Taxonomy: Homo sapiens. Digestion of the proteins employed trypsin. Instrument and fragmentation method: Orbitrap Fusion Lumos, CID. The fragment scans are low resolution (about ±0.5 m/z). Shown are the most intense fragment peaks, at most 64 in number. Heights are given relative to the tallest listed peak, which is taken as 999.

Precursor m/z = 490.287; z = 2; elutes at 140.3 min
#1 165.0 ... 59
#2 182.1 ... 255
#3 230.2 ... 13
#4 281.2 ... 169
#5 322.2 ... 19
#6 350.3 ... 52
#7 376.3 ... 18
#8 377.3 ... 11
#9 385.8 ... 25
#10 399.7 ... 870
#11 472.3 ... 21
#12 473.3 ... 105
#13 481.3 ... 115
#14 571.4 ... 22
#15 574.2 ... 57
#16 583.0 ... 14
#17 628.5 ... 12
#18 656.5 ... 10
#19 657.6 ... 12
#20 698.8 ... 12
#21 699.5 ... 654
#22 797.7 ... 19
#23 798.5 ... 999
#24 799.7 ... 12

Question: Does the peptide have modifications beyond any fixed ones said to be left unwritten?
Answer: Yes - a TMT 6/10/11-plex tag on the N-terminus.

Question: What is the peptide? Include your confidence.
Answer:
* [+229.1629]-IDIGAVY, secure

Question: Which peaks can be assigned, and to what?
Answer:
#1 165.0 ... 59 y1-NH3
#2 182.1 ... 255 y1
#3 230.2 ... 13 n/a
#4 281.2 ... 169 y2
#5 322.2 ... 19 n/a
#6 350.3 ... 52 n/a
#7 376.3 ... 18 n/a
#8 377.3 ... 11 n/a
#9 385.8 ... 25 n/a
#10 399.7 ... 870 n/a
#11 472.3 ... 21 n/a
#12 473.3 ... 105 n/a
#13 481.3 ... 115 p-H2O 2+
#14 571.4 ... 22 b3
#15 574.2 ... 57 n/a
#16 583.0 ... 14 n/a
#17 628.5 ... 12 b4
#18 656.5 ... 10 n/a
#19 657.6 ... 12 n/a
#20 698.8 ... 12 n/a
#21 699.5 ... 654 b5
#22 797.7 ... 19 n/a
#23 798.5 ... 999 b6
#24 799.7 ... 12 b6 M+1

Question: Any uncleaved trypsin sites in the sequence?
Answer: There are none.

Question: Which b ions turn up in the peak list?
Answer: b3, b4, b5 and b6.

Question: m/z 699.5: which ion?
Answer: m/z: 699.5 | Ion: b5 | Description: the first 5 residues (IDIGA), charge 1+

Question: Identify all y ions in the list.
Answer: y1 and y2.